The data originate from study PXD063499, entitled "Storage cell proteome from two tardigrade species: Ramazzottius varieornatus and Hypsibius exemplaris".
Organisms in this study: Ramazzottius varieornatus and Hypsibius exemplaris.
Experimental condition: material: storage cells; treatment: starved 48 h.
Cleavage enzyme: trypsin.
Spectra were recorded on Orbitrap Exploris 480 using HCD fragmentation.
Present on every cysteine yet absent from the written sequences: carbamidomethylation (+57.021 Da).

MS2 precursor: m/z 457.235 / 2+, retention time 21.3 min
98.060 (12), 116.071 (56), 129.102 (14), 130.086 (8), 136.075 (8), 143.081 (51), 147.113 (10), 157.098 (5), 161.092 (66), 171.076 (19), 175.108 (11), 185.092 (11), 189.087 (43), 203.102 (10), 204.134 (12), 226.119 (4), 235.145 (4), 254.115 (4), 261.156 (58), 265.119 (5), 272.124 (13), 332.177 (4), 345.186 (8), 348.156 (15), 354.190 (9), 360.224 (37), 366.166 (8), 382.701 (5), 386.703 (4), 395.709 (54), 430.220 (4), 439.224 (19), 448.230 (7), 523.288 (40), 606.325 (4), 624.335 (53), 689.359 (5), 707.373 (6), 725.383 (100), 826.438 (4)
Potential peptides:
1. STTTYVGGK (99%)
PTMs: none
Formula: C39H64N10O15
Theoretical neutral mass: 912.4553 Da
Cleavages seen: 8 of 8
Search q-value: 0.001
Protein match: EXPERA domain-containing protein (RvY_14437-1, A0A1D1VZR9)
Location: 219-227
Protein's organism: Ramazzottius varieornatus
Annotation: 147.113 = y1+ | 204.134 = y2+ | 261.156 = y3+ | 360.224 = y4+ | 523.288 = y5+ | 624.335 = y6+ | 725.383 = y7+ | 826.438 = y8+ | 189.087 = b2+ | 129.102 = y1-H2O+ | 130.086 = y1-NH3+ | 606.325 = y6-H2O+ | 707.373 = y7-H2O+ | 354.190 = y7-H2O++ | 171.076 = b2-H2O+ | 272.124 = b3-H2O+ | 161.092 = a2+ | 448.230 = parent-H2O++ | 157.098 = int. VG | 175.108 = int. TT-CO | 185.092 = int. TT-H2O | 203.102 = int. TT | 265.119 = int. TY | 348.156 = int. TTY-H2O | 366.166 = int. TTY | 136.075 = Y immonium